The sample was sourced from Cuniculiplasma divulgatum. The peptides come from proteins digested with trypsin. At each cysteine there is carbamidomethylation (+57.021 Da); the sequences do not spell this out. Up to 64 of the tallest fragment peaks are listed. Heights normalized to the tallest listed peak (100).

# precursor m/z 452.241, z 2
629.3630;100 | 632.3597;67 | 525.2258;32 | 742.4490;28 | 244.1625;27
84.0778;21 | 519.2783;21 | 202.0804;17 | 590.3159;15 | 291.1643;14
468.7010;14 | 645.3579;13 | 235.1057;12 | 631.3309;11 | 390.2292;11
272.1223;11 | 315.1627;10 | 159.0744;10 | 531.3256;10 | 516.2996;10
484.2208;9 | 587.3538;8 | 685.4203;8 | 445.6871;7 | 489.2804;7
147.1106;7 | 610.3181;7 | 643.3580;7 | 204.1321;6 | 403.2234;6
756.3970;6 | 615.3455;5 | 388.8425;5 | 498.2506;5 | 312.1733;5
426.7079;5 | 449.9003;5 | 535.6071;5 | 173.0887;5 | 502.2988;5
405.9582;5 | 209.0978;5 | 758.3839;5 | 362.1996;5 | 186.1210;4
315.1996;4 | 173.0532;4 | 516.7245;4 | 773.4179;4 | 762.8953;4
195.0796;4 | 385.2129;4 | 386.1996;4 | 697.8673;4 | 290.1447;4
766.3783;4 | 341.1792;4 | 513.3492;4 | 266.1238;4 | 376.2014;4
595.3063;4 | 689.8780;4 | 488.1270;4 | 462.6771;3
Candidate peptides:
- DGVLEVSGK 0.99
PTMs: none
Calculated monoisotopic mass: 902.4709 Da
Explained intensity: 23%
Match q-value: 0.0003
Precursor neutral mass: 902.467 Da
Identified fragments:
m/z 632.3597: y6
m/z 519.2783: y5
m/z 291.1643: y3
m/z 390.2292: y4
m/z 272.1223: b3
m/z 147.1106: y1
m/z 204.1321: y2
m/z 615.3455: y6-NH3
m/z 186.1210: y2-H2O
m/z 173.0532: b2
m/z 385.2129: b4
m/z 595.3063: b6-H2O